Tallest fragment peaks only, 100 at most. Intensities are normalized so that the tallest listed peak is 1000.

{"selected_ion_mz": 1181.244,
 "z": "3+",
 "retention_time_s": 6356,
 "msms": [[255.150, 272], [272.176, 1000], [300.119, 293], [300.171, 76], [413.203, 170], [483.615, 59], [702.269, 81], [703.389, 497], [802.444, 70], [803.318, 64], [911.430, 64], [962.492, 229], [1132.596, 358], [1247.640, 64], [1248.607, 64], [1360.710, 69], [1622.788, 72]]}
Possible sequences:
- WIPSDLC(cam)ETPEGAREQLAQLDGIC(cam)VPGGFGIR [low, 60%]
- other [low, 40%]
Precursor neutral mass: 3540.710 Da
What each peak is:
a2 272.18
internal PSD 300.12
b2 300.17
internal IPSD 413.20
y7 703.39
y9 962.49
y11 1132.60
y13 1360.71

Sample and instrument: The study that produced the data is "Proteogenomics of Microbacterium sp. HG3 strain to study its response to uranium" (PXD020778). Sample origin: Microbacterium sp. Enzymatic digestion was performed using trypsin. Mass spectrometer used: Q Exactive HF.